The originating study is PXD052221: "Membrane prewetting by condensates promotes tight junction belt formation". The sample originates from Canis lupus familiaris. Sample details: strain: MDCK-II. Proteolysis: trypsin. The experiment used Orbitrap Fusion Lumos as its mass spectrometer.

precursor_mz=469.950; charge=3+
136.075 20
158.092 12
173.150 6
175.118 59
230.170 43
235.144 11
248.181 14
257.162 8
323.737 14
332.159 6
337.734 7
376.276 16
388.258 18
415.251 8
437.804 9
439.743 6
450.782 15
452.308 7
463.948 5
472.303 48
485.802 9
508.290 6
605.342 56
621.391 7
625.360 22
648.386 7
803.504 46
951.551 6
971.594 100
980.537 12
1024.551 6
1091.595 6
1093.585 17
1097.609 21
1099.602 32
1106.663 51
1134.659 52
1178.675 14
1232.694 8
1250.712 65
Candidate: (tmt)-SK(tmt)EPAYVR (confident)
PTMs: a TMT 6/10/11-plex tag on the N-terminus and a TMT 6/10/11-plex tag on K2
Elemental formula: C58[13C]8H108N14[15N]2O17
Matched intensity: 56%
Neutral mass: 1406.828 Da
Annotation: Imm-Y = 136.08; y1-NH3 = 158.09; y1 = 175.12; tag ion = 230.17; y2-NH3 = 257.16; PAY internal = 332.16; b2^2 = 337.73; b4^2 = 450.78; prec-H2O^3 = 463.95; y4 = 508.29; y5 = 605.34; b3 = 803.50; b5 = 971.59; a6 = 1106.66; b6 = 1134.66